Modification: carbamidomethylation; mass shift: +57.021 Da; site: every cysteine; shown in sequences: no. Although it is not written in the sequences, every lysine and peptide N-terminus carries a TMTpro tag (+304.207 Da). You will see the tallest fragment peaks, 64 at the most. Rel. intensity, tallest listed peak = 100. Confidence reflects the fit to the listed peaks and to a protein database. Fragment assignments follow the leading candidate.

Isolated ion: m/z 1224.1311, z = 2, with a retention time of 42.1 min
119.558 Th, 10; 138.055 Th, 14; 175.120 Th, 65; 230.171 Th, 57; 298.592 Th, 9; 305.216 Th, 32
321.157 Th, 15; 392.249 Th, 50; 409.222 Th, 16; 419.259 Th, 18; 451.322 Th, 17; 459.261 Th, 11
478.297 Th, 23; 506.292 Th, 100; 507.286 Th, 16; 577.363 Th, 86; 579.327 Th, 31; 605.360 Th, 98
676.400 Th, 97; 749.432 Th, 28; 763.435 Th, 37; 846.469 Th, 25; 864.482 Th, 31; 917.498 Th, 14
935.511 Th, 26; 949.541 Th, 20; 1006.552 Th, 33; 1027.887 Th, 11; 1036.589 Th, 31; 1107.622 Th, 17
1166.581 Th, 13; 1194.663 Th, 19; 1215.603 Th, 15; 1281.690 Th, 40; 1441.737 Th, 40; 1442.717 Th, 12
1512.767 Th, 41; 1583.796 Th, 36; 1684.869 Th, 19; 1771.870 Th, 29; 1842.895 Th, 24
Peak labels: 175.120 -> y1 +R; 409.222 -> y3 +AY; 579.327 -> y5 +GL; 749.432 -> y7 +GL; 949.541 -> y9 +SL; 1036.589 -> y10 +S; 1107.622 -> y11 +A; 1194.663 -> y12 +S; 1281.690 -> y13 +S; 1441.737 -> y14 +C; 1512.767 -> y15 +A; 1583.796 -> y16 +A; 1684.869 -> y17 +T; 1771.870 -> y18 +S; 1842.895 -> y19 +A; 392.249 -> b1 +S; 506.292 -> b2 +N; 605.360 -> b3 +V; 676.400 -> b4 +A; 763.435 -> b5 +S; 864.482 -> b6 +T; 935.511 -> b7 +A; 1006.552 -> b8 +A; 1166.581 -> b9 +C; 321.157 -> y2-17; 846.469 -> b6-18; 917.498 -> b7-18; 478.297 -> a2; 577.363 -> a3; 1215.603 -> prec-17^2+; 305.216 -> tag ion
Match: SNVASTAACSSASSLGLGLAYR
Confidence: 99%
Calculated monoisotopic mass: 2446.2447 Da
Error: +1.2 ppm
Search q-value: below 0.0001
Protein match: Alpha-internexin (Ina, P46660)
Taxon: Mus musculus
Neutral mass: 2446.248 Da
Order not fixed by the main ion series: S14-L15, G16-L17, G18-L19, A20-Y21

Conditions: Species: Mus musculus. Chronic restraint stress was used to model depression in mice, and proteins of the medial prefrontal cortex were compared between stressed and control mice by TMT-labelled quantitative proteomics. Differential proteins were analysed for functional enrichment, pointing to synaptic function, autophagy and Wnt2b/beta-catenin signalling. Conditions of this sample: material: medial prefrontal cortex. The peptides result from digestion with trypsin. Acquisition was done on Orbitrap Fusion Lumos.